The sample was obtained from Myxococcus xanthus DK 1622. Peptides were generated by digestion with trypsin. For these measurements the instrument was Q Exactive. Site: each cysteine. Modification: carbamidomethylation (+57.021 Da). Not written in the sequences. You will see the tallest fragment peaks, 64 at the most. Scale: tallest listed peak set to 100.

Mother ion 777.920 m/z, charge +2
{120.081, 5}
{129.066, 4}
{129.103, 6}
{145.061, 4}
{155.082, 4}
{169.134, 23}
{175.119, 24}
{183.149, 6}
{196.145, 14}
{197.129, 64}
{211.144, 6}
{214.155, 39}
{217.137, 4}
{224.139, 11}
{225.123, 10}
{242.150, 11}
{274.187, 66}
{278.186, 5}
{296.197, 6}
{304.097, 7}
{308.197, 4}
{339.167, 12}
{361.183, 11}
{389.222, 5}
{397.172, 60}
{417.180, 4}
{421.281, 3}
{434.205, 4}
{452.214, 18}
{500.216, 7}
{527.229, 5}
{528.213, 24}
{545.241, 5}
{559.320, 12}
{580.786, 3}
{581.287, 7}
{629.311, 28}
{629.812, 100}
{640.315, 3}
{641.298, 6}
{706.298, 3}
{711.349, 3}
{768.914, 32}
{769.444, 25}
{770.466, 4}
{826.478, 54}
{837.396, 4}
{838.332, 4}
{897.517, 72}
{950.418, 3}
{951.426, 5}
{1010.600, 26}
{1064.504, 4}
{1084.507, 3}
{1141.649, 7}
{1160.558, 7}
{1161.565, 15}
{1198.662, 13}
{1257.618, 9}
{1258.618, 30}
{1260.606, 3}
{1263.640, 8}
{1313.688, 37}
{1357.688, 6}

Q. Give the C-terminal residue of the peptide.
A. Arginine, symbol R.

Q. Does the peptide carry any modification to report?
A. Yes, the following: deamidation on N3.

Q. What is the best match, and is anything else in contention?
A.
#1 QLN[+0.9840]GMIAGPIGLDVR (0.99)

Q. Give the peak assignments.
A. y9 (897.517) | y2 (274.187) | b4-NH3 (397.172) | y8 (826.478) | a2 (214.155) | y13 (1313.688) | parent-H2O^2 (768.914) | y10 (1010.600) | b5-NH3 (528.213) | y1 (175.119) | y12 (1198.662) | b3-H2O (339.167) | y5 (559.320) | b2 (242.150) | b2-H2O (224.139) | b2-NH3 (225.123) | b13-H2O (1263.640) | int(N[+0.9840]GM) (304.097) | y11 (1141.649) | int(PI-CO) (183.149) | int(PI) (211.144) | b6-NH3 (641.298) | b5-H2O (527.229) | b5 (545.241) | int(AG) (129.066) | int(LN[+0.9840]GM) (417.180) | int(GP) (155.082) | b6-H2O (640.315) | b7-H2O (711.349)

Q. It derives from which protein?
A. AsmA family protein (MXAN_0182, Q1DFV8), residues 385 to 399.

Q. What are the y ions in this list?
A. y1, y2, y5, y8, y9, y10, y11, y12 and y13.

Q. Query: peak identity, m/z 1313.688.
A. The ion observed at m/z 1313.688 is y13. It represents the last 13 residues (NGMIAGPIGLDVR), charge 1+.